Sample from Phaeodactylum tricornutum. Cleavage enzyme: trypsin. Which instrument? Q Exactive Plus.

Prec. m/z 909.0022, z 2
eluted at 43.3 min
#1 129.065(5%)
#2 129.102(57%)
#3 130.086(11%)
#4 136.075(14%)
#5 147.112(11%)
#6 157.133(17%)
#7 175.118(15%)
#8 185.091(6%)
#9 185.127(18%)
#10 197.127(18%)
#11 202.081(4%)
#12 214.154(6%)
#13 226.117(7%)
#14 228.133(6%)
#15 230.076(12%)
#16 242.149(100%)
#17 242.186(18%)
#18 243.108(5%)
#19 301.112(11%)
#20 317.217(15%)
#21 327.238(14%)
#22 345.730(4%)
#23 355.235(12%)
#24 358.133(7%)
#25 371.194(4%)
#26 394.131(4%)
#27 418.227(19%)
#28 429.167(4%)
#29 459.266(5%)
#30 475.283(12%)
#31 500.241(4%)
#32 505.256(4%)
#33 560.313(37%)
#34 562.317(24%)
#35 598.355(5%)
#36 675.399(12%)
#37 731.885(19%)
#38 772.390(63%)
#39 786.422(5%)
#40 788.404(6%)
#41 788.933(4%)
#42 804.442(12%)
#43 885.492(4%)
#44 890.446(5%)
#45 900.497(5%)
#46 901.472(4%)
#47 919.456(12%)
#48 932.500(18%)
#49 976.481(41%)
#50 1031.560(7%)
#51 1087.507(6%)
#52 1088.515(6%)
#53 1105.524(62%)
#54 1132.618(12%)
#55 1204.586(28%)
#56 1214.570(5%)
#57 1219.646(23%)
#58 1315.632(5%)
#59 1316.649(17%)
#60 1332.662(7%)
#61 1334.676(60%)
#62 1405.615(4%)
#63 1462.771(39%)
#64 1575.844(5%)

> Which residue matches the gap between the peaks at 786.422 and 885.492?
That is a gap of 99.070, so it matches valine (V) (residue mass 99.068).

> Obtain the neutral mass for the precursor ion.
1815.990 Da, from (m/z − 1.00728) × 2.

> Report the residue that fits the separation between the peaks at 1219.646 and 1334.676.
Observed difference: 115.030. Matching residue: aspartate (D). Residue mass: 115.027.

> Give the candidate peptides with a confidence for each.
1. GALLKDSTVQELSGTGLK (99%)

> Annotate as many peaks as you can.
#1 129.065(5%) [b2]
#2 129.102(57%) [y1-H2O]
#3 130.086(11%) [y1-NH3]
#4 136.075(14%) [n/a]
#5 147.112(11%) [y1]
#6 157.133(17%) [int. AL-CO]
#7 175.118(15%) [n/a]
#8 185.091(6%) [n/a]
#9 185.127(18%) [int. AL]
#10 197.127(18%) [n/a]
#11 202.081(4%) [n/a]
#12 214.154(6%) [a3]
#13 226.117(7%) [n/a]
#14 228.133(6%) [int. VQ]
#15 230.076(12%) [n/a]
#16 242.149(100%) [b3]
#17 242.186(18%) [y2-H2O]
#18 243.108(5%) [n/a]
#19 301.112(11%) [n/a]
#20 317.217(15%) [y3]
#21 327.238(14%) [a4]
#22 345.730(4%) [n/a]
#23 355.235(12%) [b4]
#24 358.133(7%) [n/a]
#25 371.194(4%) [int. QEL]
#26 394.131(4%) [n/a]
#27 418.227(19%) [n/a]
#28 429.167(4%) [n/a]
#29 459.266(5%) [n/a]
#30 475.283(12%) [y5]
#31 500.241(4%) [n/a]
#32 505.256(4%) [n/a]
#33 560.313(37%) [n/a]
#34 562.317(24%) [y6]
#35 598.355(5%) [b6]
#36 675.399(12%) [y7]
#37 731.885(19%) [y14(2+)]
#38 772.390(63%) [n/a]
#39 786.422(5%) [b8]
#40 788.404(6%) [n/a]
#41 788.933(4%) [n/a]
#42 804.442(12%) [y8]
#43 885.492(4%) [b9]
#44 890.446(5%) [n/a]
#45 900.497(5%) [precursor-NH3(2+)]
#46 901.472(4%) [n/a]
#47 919.456(12%) [n/a]
#48 932.500(18%) [y9]
#49 976.481(41%) [n/a]
#50 1031.560(7%) [y10]
#51 1087.507(6%) [n/a]
#52 1088.515(6%) [n/a]
#53 1105.524(62%) [n/a]
#54 1132.618(12%) [y11]
#55 1204.586(28%) [n/a]
#56 1214.570(5%) [n/a]
#57 1219.646(23%) [y12]
#58 1315.632(5%) [n/a]
#59 1316.649(17%) [y13-H2O]
#60 1332.662(7%) [n/a]
#61 1334.676(60%) [y13]
#62 1405.615(4%) [n/a]
#63 1462.771(39%) [y14]
#64 1575.844(5%) [y15]

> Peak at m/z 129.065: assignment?
That peak, m/z 129.065, is b2: the first 2 residues (GA), charge 1+.

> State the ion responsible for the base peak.
The identity of the m/z 242.149 peak is b3: the first 3 residues (GAL), charge 1+.